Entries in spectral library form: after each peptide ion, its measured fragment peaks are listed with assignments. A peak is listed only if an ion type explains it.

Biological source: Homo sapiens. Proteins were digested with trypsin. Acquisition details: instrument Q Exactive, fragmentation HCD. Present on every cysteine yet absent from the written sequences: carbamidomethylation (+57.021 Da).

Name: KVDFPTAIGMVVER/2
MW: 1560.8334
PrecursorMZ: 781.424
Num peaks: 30
120.0806 353 imm F
158.0920 76 y1-NH3
171.1127 62 IG internal
175.1186 393 y1
181.0963 125 PT-H2O internal
199.1075 131 PT internal
200.1754 124 a2
210.1595 110 b2-H2O
211.1436 50 b2-NH3
228.1705 82 b2
252.1343 98 PTA-H2O internal
270.1445 116 PTA internal
288.1386 65 GMV internal
325.1861 81 b3-H2O
343.1967 175 b3
462.2717 150 a4
490.2657 149 b4
502.2975 52 y4
536.7963 49 y10^2
571.2913 46 PTAIGM internal
690.3603 195 y6
759.4023 49 b7
772.9114 72 precursor-NH3^2
803.4440 135 y7
874.4809 110 y8
975.5304 164 y9
1072.5801 999 y10
1219.6515 263 y11
1334.6732 321 y12
1433.7451 103 y13
Estimated probability: 0.99

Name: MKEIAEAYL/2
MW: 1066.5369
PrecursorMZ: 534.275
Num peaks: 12
132.1019 325 y1
136.0756 999 imm Y
260.1440 48 b2
272.1250 42 AEA internal
295.1651 162 y2
389.1838 41 b3
468.7280 40 b8^2
502.2696 49 b4
573.3110 41 b5
702.3474 57 b6
773.3852 188 b7
936.4506 177 b8
Estimated probability: 0.99